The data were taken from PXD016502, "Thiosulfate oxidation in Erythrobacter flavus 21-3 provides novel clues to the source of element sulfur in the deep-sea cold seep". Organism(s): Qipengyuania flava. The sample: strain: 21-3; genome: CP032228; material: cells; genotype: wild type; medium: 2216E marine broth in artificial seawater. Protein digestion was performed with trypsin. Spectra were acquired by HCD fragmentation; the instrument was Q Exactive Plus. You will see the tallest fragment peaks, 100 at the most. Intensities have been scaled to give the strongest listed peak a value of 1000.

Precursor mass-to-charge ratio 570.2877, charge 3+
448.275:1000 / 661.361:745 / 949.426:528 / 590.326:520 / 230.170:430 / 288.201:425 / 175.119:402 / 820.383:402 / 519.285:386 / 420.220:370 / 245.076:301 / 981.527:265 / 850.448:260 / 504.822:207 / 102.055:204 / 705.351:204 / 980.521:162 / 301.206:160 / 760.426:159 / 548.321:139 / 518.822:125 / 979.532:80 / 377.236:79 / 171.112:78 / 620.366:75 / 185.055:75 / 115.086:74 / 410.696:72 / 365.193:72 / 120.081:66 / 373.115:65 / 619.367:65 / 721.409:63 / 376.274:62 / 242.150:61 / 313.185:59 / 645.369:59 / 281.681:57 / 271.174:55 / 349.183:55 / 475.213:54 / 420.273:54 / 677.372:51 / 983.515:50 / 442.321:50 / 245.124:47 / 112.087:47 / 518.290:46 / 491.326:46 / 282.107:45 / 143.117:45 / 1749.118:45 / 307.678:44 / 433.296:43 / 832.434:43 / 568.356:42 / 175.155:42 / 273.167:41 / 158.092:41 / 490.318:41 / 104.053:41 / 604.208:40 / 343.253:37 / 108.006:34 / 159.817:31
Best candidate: (tmt)-AFPC(cam)DEVAAVASSR 0.99
Mods: a TMT 6/10/11-plex tag on the N-terminus and carbamidomethylation on C4
Calculated monoisotopic mass: 1707.8453 Da
Mass error: -2.4 ppm
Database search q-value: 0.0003
Protein match: Aspartate-semialdehyde dehydrogenase (asd, A0A222EUC2)
Residues: 26-39
Taxon: Qipengyuania flava
Neutral mass: 1707.841 Da
Order not fixed by the main ion series: P3-C4
Fragment annotation:
* 175.119 = y1
* 349.183 = y3
* 420.220 = y4
* 519.285 = y5
* 590.326 = y6
* 661.361 = y7
* 760.426 = y8
* 301.206 = b1
* 448.275 = b2
* 705.351 = b4
* 820.383 = b5
* 949.426 = b6
* 158.092 = y1-NH3
* 245.124 = y2-NH3
* 143.117 = int. VA-CO
* 171.112 = int. VA
* 242.150 = int. VAA
* 245.076 = int. DE
* 313.185 = int. AAVA
* 373.115 = int. PC(cam)D
* 102.055 = imm(E)
* 112.087 = imm(R-NH3)
* 120.081 = imm(F)
* 230.170 = cleaved tag